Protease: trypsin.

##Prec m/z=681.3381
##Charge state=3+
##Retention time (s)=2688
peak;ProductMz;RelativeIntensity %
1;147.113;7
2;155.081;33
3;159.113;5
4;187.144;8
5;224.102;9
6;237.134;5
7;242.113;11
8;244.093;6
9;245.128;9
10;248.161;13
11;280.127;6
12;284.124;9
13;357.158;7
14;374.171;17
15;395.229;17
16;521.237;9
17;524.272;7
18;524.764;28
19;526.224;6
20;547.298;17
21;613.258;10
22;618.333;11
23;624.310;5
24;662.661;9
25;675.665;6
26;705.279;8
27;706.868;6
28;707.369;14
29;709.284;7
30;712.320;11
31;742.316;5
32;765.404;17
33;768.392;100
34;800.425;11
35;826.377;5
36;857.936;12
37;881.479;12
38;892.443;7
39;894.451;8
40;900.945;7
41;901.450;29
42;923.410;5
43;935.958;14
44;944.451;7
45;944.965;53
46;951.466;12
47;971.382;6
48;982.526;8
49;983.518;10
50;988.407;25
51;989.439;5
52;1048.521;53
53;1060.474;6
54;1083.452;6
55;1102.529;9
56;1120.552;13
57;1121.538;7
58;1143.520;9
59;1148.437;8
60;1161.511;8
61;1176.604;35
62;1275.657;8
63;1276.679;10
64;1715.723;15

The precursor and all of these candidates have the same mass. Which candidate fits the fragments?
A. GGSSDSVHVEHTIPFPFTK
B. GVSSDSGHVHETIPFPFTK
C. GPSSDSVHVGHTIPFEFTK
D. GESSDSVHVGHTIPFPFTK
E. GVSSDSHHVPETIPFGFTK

GPSSDSVHVGHTIPFEFTK, choice C. b and y ions with a match: 4 for A, 4 for B, 17 for C, 3 for D and 4 for E.

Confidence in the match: 99%
What each peak is: 147.113 [y1], 248.161 [y2], 395.229 [y3], 524.272 [y4], 768.392 [y6], 881.479 [y7], 982.526 [y8], 1176.604 [y10], 1275.657 [y11], 706.868 [y12++], 900.945 [y16++], 944.451 [y17++], 155.081 [b2], 242.113 [b3], 923.410 [b10], 1060.474 [b11], 1161.511 [b12], 892.443 [y16-NH3++], 935.958 [y17-NH3++], 224.102 [b3-H2O], 1143.520 [b12-H2O], 675.665 [parent-NH3+++], 374.171 [internal-PFE], 521.237 [internal-PFEF]